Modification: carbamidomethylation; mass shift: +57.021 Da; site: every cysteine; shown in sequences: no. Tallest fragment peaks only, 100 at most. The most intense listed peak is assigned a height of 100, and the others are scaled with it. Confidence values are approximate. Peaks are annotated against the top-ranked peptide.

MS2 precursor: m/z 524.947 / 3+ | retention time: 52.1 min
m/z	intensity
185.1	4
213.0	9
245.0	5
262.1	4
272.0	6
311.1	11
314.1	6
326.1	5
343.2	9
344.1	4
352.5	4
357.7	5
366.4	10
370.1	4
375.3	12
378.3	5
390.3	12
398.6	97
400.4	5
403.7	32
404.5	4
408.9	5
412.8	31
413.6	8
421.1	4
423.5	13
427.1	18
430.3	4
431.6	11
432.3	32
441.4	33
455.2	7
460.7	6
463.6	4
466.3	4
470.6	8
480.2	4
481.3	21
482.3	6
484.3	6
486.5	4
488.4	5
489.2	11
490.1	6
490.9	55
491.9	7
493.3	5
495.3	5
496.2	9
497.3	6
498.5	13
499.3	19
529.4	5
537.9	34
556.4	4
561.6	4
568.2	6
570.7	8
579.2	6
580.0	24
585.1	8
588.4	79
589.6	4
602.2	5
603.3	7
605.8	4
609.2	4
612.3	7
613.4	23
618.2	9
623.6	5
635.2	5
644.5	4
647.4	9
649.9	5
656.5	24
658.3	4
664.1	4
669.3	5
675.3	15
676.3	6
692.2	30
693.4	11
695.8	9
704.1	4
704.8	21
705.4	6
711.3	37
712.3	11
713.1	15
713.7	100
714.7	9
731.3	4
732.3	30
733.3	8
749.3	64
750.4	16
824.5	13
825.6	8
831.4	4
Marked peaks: 262.1 y(2), 635.2 y(6), 692.2 y(7), 749.3 y(8), 375.3 y(8)++, 431.6 y(9)++, 537.9 y(11)++, 588.4 y(12)++, 499.3 b(5), 711.3 b(7), 824.5 b(8), 412.8 b(8)++, 441.4 b(9)++, 656.5 b(14)++, 713.7 b(15)++, 618.2 y(6)-NH3, 675.3 y(7)-NH3, 481.3 b(5)-H2O, 403.7 b(8)-H2O++, 647.4 b(14)-H2O++, 489.2 y(10)++ or y(5)-H2O, 676.3 y(7)-NH3 M+1, 712.3 b(7) M+1, 750.4 y(8) M+1, 825.6 b(8) M+1
Best candidate: GKVLTPDLGGKSGTNE
Assignment confidence: 99%
Modifications: none; Calculated mass: 1571.8155 Da; Bonds covered: 8 of 15; From protein: Homoisocitrate dehydrogenase (lys12, O14104); Taxon: Schizosaccharomyces pombe; Order not shown by the fragments: G1-L4, P6-D7, K11-T14

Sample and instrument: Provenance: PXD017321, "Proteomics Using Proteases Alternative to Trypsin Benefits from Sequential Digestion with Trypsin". In terms of species, the sample is from Schizosaccharomyces pombe OY26. Sample conditions: strain: oy26; material: whole cell lysate; extract: in-gel digest with GluC. The peptides result from digestion with Glu-C. MS2 spectra: CID, acquired on LTQ Orbitrap Elite. The fragment scans are low resolution (about ±0.5 m/z).